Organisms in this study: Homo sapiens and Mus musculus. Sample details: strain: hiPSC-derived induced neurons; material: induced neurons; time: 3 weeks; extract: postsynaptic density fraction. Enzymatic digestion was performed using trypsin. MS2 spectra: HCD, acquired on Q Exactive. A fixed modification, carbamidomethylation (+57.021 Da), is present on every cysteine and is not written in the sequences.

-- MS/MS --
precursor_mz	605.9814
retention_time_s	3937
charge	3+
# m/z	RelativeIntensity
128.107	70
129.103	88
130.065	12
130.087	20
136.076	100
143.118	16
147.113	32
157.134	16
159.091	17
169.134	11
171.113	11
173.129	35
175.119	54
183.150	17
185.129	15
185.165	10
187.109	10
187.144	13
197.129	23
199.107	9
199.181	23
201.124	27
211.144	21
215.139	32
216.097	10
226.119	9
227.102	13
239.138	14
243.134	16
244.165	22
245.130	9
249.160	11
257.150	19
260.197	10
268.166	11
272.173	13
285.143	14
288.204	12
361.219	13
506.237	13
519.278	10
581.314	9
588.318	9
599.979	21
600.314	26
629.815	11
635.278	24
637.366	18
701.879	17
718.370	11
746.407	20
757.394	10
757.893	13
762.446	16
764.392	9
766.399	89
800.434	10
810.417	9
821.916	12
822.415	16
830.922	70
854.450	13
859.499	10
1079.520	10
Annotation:
y1 +R	175.119
y4 +EMA	506.237
y5 +E	635.278
y10²⁺	637.366
y11²⁺ +E	701.879
y12²⁺ +E	766.399
y13²⁺ +E	830.922
b2 +(+42.01)-LE	285.143
y12-H2O²⁺	757.394
y12-NH3²⁺	757.893
y13-H2O²⁺	821.916
y13-NH3²⁺	822.415
a1	128.107
a2	257.150
prec-H2O³⁺	599.979
prec-NH3³⁺	600.314
Plausible peptides:
  (+42.01)-LEEELRQLKEEMAR | 85%
PTMs: acetylation on the N-terminus; Theoretical neutral mass: 1814.9196 Da; Precursor mass error: +1.5 ppm; Share of listed intensity explained: 36%; Bond coverage: 7 of 13; Order taken from the database: L5-K9, E11-A13